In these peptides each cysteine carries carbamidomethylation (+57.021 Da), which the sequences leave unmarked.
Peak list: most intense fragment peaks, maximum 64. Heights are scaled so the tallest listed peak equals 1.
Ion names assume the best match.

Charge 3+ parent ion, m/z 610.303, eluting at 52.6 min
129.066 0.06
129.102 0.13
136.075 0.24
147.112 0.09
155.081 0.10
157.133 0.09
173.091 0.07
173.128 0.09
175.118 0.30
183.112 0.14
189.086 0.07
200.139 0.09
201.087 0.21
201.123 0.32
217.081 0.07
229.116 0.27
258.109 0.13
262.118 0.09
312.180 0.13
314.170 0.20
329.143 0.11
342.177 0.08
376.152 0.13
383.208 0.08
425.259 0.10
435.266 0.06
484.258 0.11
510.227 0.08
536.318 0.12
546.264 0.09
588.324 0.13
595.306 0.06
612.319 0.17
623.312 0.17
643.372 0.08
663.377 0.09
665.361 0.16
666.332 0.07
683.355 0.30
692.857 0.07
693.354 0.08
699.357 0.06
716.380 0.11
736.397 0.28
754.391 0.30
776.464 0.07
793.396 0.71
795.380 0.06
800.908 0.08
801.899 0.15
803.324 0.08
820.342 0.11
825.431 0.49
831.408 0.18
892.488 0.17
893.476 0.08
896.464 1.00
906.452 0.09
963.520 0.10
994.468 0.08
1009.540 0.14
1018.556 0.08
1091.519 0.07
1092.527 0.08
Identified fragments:
175.118  y1 +R
312.180  y2 +H
383.208  y3 +A
484.258  y4 +T
612.319  y5 +Q
683.355  y6 +A
342.177  y6(2+)
754.391  y7 +A
825.431  y8 +A
896.464  y9 +A
1009.540  y10 +I
692.857  y13(2+) +FNN
800.908  y15(2+) +SE
229.116  b2 +ID
820.342  b7
595.306  y5-NH3
666.332  y6-NH3
736.397  y7-H2O
803.324  b7-NH3
201.123  a2
155.081  internal TA-H2O
173.091  internal TA
189.086  internal SE-CO
217.081  internal SE
262.118  internal FN
693.354  y13(2+) M+1
Possible peptides:
  IDSEFNNIAAAAQTAHR, probability 99%
PTMs: none | Bond coverage: 12 of 16 | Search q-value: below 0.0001 | Taxon: Nasonia vitripennis | Order not fixed by the main ion series: I1-D2, S3-E4, F5-N7
Probable second peptide in the scan: AGEAVQETLFR, 2+, precursor 610.82. Ions: b2 129.066, b3 258.109, b4 329.143, y3 435.266, y4 536.318, y5 665.361, y7 892.488, y8 963.520

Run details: Biological source: Nasonia vitripennis. Enzymatic digestion was performed using trypsin. Spectra were acquired on Q Exactive HF.